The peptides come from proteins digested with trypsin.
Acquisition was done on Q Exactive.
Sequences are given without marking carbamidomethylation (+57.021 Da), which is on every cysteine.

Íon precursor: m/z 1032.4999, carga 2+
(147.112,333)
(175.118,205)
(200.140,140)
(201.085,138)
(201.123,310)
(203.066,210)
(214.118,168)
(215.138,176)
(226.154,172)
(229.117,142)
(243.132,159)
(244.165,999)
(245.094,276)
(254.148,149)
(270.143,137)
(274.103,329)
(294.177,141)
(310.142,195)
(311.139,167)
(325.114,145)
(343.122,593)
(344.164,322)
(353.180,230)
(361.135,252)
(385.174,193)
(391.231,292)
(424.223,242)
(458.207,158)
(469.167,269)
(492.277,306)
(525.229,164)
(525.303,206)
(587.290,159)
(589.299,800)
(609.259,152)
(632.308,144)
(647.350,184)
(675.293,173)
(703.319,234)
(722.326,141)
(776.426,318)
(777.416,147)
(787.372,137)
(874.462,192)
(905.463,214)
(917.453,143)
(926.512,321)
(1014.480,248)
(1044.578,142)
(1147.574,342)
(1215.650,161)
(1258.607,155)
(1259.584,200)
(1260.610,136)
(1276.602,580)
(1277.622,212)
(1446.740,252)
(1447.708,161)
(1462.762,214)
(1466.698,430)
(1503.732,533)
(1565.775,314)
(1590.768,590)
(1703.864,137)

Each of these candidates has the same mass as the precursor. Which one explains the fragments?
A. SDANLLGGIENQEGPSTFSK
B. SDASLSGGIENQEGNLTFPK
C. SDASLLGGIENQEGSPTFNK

Candidate B, SDASLSGGIENQEGNLTFPK. Matched b and y ion counts: 3 for A, 16 for B and 6 for C.

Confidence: secure
Annotation:
147.112,y1
244.165,y2
391.231,y3
492.277,y4
776.426,y7
905.463,y8
1147.574,y10
1276.602,y11
1446.740,y13
1503.732,y14
1590.768,y15
1703.864,y16
203.066,b2
274.103,b3
361.135,b4
675.293,b8
226.154,y2-H2O
1258.607,y11-H2O
1259.584,y11-NH3
787.372,y15-NH3²⁺
343.122,b4-H2O
201.123,int(SL)
215.138,int(LT)
243.132,int(IE)